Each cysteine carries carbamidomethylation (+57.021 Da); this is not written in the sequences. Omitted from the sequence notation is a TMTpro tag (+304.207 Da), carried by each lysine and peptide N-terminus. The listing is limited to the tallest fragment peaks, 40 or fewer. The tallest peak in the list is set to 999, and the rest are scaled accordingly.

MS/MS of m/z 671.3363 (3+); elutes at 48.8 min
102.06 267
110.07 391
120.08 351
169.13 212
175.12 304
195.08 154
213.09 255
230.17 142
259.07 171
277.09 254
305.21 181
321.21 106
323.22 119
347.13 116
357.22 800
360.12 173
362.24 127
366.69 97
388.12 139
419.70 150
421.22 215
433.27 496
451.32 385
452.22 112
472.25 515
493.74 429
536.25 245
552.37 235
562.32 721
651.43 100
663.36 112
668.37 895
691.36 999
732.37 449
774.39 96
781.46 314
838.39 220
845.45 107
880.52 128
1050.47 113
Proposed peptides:
- GAEEM(ox)ETVIPVDVM(ox)R: confident
Modified residues: oxidation on M5 and oxidation on M14 | Chemical formula: C78[13C]7H143N19[15N]2O30S2 | Calculated monoisotopic mass: 2010.9927 Da | Mass error: -2.8 ppm | Explained intensity: 65% | Taxon: Homo sapiens | Residues whose order the peaks leave open: E6-V8, P10-V11, V13-M14
Assignments: b4 691.36, y6-CH4SO 668.37, y3-CH4SO 357.22, b3 562.32, y4-CH4SO 472.25, b2 433.27, y6 732.37, y7-CH4SO 781.46, y1 175.12, imm E 102.06, y4 536.25, b5 838.39, y3 421.22, tag ion 305.21, y8-CH4SO 880.52, b1 362.24, b7-H2O 1050.47, a4 663.36, y7 845.45, y6²⁺ 366.69, b5-CH4SO 774.39

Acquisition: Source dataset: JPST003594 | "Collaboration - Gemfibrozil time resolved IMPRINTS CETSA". Sample origin: Homo sapiens. The sample: strain: PC3; fraction: 18. Enzyme used for proteolysis: trypsin. Instrument and fragmentation method: Q Exactive, HCD.